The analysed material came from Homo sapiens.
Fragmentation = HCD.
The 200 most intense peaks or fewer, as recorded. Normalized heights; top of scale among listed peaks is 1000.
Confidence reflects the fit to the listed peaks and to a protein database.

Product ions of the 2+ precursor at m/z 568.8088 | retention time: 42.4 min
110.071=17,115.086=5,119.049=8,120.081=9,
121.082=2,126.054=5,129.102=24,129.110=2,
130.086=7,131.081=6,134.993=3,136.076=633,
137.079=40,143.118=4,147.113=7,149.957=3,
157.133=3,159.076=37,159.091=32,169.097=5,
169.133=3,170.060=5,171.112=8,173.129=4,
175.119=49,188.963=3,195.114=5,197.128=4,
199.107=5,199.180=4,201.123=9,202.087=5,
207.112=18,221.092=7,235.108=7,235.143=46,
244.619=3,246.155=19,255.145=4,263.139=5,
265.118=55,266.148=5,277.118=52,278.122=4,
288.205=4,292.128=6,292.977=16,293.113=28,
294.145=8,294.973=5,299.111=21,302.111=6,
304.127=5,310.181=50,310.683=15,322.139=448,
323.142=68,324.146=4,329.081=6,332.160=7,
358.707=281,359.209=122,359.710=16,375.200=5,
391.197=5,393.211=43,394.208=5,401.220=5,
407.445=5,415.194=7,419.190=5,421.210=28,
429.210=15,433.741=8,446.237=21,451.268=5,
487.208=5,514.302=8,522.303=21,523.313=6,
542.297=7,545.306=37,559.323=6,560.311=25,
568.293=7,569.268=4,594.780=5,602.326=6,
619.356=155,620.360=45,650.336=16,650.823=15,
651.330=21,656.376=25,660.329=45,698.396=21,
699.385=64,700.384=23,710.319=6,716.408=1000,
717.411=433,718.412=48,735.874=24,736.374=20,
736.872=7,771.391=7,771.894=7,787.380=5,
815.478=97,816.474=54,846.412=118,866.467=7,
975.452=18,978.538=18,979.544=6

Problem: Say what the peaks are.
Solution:
mz,ion
131.081,a2
136.076,immonium Y
137.079,immonium Y 13C
159.076,b2
169.097,internal PA
169.133,internal VP-CO
175.119,y1
195.114,internal PP
197.128,internal VP
207.112,internal AY-CO
221.092,internal GY
235.108,internal AY
235.143,internal YV-CO
263.139,internal YV
266.148,internal PPA
288.205,y2
294.145,a3
304.127,b3-H2O
310.181,y5++
310.683,y5++ 13C
322.139,b3
323.142,b3 13C
324.146,b3 13C2
332.160,internal PAY
358.707,y6++
359.209,y6++ 13C
359.710,y6++ 13C2
393.211,a4
421.210,b4
429.210,internal PPAY
451.268,y3
522.303,y4
542.297,internal PPAYL
602.326,y5-NH3
619.356,y5
620.360,y5 13C
699.385,y6-NH3
700.384,y6-NH3 13C
716.408,y6
717.411,y6 13C
718.412,y6 13C2
815.478,y7
816.474,y7 13C
978.538,y8
979.544,y8 13C

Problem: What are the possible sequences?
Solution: {"TGYVPPAYLR": "99%"}

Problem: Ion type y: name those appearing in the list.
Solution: y1, y2, y3, y4, y5, y6, y7 and y8.